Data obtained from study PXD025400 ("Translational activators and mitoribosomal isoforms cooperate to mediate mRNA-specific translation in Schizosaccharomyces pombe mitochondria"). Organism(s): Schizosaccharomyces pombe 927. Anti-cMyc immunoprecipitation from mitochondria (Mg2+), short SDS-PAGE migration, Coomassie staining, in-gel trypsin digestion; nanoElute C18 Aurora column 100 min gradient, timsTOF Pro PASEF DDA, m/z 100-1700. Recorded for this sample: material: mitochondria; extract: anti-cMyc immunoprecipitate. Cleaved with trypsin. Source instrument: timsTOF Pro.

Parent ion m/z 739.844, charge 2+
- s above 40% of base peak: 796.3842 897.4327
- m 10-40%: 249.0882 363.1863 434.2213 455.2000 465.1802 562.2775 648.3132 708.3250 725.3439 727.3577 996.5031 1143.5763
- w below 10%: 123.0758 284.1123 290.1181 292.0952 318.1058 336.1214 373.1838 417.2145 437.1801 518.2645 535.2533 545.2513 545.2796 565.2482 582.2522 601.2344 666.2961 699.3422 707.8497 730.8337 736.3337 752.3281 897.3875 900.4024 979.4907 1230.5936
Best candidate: M[Oxidation]TSFVTAYQASEK
Match confidence: very high, 99%
Modified residues: oxidation on M1; Elemental formula: C64H99N15O23S; Calculated mass: 1477.6759 Da; Intensity explained: 71%
What each peak is:
mz,ion
363.1863,y(3)
434.2213,y(4)
562.2775,y(5)
725.3439,y(6)
796.3842,y(7)
897.4327,y(8)
996.5031,y(9)
1143.5763,y(10)
1230.5936,y(11)
249.0882,b(2)
336.1214,b(3)
582.2522,b(5)
545.2513,y(5)-17
708.3250,y(6)-17
979.4907,y(9)-17
318.1058,b(3)-18
465.1802,b(4)-18
736.3337,b(7)-18
730.8337,precursor-18^2